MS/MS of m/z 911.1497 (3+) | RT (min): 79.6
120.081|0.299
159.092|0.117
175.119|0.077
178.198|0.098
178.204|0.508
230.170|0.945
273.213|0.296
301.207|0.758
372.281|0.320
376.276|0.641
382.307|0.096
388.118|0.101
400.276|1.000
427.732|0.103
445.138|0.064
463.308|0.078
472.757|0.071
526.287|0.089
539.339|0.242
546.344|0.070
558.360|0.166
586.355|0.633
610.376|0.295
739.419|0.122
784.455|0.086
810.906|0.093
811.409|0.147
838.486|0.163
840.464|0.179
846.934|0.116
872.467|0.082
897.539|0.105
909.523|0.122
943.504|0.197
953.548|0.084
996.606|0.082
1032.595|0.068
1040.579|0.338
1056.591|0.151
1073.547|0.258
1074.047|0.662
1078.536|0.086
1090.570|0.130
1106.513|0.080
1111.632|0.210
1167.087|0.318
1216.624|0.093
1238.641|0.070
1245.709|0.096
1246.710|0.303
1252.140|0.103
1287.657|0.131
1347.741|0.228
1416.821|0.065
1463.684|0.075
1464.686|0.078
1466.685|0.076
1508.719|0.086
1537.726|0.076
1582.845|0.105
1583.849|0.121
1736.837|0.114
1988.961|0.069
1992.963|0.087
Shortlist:
1. (tmt)-AVANETGAFFFLIN(deam)GPEIM(ox)SK(tmt) (prob. 0.55)
2. something else (prob. 0.45)
Ions assigned:
* 400.276 = b2
* 230.170 = tag ion
* 301.207 = b1
* 1074.047 = y17++
* 376.276 = y1
* 372.281 = a2
* 120.081 = imm(F)
* 273.213 = a1
* 1073.547 = b9-NH3
* 1347.741 = y10
* 943.504 = b8
* 1090.570 = b9
* 872.467 = b7
* 463.308 = y2
* 546.344 = y3-CH4SO

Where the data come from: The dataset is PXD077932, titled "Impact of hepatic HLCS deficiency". This one is from Mus musculus. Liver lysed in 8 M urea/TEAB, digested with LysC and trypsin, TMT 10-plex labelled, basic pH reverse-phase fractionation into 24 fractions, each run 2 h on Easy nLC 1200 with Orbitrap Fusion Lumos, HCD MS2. Conditions of this sample: run type: fraction series; material: liver; genotype: Hlcs floxed; time: 24 h fasted; tmt mix: eGFP-injected control and iCre-injected Hlcs liver knockout; fraction: 11. Digestion enzyme: trypsin. Acquired on Orbitrap Fusion Lumos with HCD.